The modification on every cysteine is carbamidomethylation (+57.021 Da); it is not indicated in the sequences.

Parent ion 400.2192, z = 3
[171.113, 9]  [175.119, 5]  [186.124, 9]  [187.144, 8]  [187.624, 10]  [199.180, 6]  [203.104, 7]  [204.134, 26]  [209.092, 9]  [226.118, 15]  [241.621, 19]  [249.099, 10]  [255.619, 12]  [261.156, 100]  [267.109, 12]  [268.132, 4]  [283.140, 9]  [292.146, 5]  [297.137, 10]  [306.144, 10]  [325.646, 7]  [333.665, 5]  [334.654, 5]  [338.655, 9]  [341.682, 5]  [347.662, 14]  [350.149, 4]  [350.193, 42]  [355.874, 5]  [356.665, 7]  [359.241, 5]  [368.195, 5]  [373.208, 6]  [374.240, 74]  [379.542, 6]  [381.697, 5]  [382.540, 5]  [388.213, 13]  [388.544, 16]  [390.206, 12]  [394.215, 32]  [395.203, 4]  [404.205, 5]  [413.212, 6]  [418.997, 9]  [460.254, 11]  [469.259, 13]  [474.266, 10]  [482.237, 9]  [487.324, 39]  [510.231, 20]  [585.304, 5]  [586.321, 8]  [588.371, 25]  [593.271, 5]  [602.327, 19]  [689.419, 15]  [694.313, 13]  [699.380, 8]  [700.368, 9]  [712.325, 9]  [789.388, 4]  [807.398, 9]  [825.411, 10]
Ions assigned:
mz,ion
261.156,y3
374.240,y4
487.324,y5
394.215,precursor-H2O(3+)
204.134,y2
588.371,y6
510.231,b4
689.419,y7
226.118,b2-H2O
347.662,b6-H2O(2+)
694.313,b6-H2O
469.259,y9-H2O(2+)
267.109,internal EH
255.619,b4(2+)
825.411,b7
306.144,b5(2+)
187.624,y4(2+)
249.099,internal EH-H2O
297.137,b5-H2O(2+)
186.124,y2-H2O
712.325,b6
482.237,a4
171.113,internal IG
807.398,b7-H2O
356.665,b6(2+)
203.104,internal TT
413.212,b7(2+)
404.205,b7-H2O(2+)
593.271,b5-H2O
395.203,internal KEH
Top hit: DKEHTTIIGGK
ID confidence: 99%
Calculated mass: 1197.6354 Da
Precursor mass error: +0.3 ppm
Explained intensity: 64%
Bond coverage: 6 of 10
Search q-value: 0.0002
Peptide ends: one end was not made by the enzyme

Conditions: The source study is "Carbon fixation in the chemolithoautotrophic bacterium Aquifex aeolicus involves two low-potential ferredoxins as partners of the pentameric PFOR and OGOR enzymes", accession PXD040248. Sample species: Aquifex aeolicus. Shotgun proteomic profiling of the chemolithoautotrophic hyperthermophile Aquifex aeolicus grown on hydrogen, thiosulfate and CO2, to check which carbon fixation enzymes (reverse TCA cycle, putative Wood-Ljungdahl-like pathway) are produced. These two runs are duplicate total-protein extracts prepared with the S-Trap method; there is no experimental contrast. Conditions of this sample: strain: VF5; material: cells; medium: SME mineral medium with thiosulfate under H2/CO2; time: late exponential phase; extract: total protein extract (5% SDS), S-Trap digestion. Enzymatic digestion was performed using trypsin. How were the spectra acquired? On Q Exactive, using HCD.